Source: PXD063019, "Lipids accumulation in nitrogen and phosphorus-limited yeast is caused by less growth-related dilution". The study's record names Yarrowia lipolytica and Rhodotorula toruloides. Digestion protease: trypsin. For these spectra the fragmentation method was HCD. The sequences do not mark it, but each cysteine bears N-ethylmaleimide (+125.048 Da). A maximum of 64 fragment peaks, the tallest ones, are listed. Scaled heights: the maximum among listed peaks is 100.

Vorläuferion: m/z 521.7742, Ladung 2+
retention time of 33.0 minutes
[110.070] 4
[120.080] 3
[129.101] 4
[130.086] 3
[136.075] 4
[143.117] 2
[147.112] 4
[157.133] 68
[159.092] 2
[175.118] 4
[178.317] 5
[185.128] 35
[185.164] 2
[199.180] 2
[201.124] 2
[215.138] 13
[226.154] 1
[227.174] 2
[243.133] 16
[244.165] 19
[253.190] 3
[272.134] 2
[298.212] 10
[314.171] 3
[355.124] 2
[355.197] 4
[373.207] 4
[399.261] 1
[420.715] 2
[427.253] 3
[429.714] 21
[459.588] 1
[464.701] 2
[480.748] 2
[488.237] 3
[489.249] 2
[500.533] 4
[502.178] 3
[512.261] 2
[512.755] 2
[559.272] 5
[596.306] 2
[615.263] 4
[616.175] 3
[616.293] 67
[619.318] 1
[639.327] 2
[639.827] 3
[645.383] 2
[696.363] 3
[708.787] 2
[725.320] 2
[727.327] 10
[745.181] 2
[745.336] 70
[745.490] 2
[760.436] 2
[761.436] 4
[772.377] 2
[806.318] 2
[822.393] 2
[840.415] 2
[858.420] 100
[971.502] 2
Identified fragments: y1-H2O (129.101) | y1-NH3 (130.086) | y1 (147.112) | a2 (157.133) | b2 (185.128) | int(II-CO) (199.180) | int(IE-CO) (215.138) | y2-H2O (226.154) | int(II) (227.174) | int(IE) (243.133) | y2 (244.165) | b3 (298.212) | y3-H2O (355.197) | y3 (373.207) | a4 (399.261) | b4 (427.253) | y8++ (429.714) | y4 (488.237) | y5 (559.272) | y6 (616.293) | y7-H2O (727.327) | y7 (745.336) | y8-H2O (840.415) | y8 (858.420) | y9 (971.502)
Rank 1: AIIEGADEPK [confident]
Modifications: none
Monoisotopic mass: 1041.5342 Da
Error: -0.4 ppm
Explained intensity: 83%
Backbone bonds with an ion: 9 of 9